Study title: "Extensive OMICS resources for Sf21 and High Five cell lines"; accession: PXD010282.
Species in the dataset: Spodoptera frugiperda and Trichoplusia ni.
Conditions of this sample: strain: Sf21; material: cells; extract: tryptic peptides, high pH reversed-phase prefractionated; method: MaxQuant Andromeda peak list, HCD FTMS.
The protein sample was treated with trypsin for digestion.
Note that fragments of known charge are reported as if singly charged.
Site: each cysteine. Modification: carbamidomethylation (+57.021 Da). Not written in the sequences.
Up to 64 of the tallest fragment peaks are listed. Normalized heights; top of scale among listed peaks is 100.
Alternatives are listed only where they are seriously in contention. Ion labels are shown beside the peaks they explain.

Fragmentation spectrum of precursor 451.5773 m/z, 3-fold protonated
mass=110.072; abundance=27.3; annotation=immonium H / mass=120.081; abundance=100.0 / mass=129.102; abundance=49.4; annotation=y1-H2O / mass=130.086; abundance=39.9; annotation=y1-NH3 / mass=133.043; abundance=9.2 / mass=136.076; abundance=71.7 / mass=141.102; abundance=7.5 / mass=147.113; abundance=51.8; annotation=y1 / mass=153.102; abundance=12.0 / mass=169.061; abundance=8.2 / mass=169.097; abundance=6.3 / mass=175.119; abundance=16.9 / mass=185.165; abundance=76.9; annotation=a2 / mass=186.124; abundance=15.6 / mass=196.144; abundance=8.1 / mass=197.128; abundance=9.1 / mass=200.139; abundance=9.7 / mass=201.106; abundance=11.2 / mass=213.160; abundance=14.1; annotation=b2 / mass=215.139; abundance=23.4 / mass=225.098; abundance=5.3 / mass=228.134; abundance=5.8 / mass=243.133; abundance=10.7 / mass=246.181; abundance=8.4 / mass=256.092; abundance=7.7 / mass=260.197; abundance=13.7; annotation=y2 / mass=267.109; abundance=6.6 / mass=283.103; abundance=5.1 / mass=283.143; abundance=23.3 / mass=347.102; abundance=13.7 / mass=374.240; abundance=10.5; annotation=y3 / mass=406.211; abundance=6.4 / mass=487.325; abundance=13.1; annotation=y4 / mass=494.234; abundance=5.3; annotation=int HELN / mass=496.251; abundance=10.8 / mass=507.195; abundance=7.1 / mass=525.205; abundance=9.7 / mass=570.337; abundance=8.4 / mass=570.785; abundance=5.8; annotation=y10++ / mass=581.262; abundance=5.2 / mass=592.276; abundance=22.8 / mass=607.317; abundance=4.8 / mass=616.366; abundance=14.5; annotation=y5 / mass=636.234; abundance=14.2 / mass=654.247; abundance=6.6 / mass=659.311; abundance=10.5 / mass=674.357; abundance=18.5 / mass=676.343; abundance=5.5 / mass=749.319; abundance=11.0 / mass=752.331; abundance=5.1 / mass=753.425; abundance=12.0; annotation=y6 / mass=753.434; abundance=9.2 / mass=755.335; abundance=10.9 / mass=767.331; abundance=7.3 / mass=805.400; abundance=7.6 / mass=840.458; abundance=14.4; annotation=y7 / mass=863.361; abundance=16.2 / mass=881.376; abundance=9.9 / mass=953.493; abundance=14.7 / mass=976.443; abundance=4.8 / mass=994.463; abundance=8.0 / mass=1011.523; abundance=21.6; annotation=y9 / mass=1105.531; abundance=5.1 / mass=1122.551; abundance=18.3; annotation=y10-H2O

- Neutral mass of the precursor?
  It comes to 1351.710 Da, via (m/z − 1.00728) × 3.

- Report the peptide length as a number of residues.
  Residues: 12.

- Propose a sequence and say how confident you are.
  VLEGNSHELNIK
Confidence: very high
Other contenders: none

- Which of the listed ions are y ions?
  y1, y2, y3, y4, y5, y6, y7, y9 and y10.

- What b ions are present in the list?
  b2.

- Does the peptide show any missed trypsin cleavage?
  No missed cleavages.

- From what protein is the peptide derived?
  inositol-phosphate phosphatase (SFRICE_023930, A0A2H1VVT3, Spodoptera frugiperda), residues 62 to 73 (not unique: other genes encoding it, 1).